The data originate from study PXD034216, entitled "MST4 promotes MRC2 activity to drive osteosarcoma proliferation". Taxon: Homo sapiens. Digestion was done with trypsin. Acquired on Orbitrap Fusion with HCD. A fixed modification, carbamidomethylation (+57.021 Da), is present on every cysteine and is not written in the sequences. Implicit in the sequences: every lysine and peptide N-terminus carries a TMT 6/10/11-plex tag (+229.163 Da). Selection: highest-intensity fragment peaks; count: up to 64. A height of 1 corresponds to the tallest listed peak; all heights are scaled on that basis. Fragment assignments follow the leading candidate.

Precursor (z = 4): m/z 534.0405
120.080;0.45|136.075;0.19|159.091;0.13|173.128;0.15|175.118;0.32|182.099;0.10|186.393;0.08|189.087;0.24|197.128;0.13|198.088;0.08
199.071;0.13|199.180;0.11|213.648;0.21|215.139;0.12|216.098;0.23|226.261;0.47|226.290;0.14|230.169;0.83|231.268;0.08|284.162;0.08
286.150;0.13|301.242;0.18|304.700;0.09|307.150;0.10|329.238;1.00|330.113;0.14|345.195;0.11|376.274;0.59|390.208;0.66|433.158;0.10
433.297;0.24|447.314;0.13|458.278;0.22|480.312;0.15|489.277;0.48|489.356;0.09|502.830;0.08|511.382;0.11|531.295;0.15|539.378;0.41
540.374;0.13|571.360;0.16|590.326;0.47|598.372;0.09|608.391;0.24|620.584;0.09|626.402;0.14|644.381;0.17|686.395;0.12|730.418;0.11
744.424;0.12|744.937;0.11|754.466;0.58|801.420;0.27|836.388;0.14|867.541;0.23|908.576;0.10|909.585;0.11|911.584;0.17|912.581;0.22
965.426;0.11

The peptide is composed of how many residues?
Residues: 17.

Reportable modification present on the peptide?
No.

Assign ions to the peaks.
175.118 y1 | 230.169 intact tag | 286.150 y2-NH3 | 301.242 a1 | 329.238 b1 | 390.208 y3 | 433.158 int. TSED | 489.277 y4 | 511.382 a3 | 539.378 b3 | 590.326 y5 | 608.391 b4-H2O | 626.402 b4 | 754.466 b5 | 836.388 y7 | 867.541 b6 | 965.426 y8

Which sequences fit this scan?
VPLSQLLTSEDMTVSQR
Match probability: 99%

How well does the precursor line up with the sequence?
Since the calculated m/z is 534.0410, the error works out to -1.0 ppm.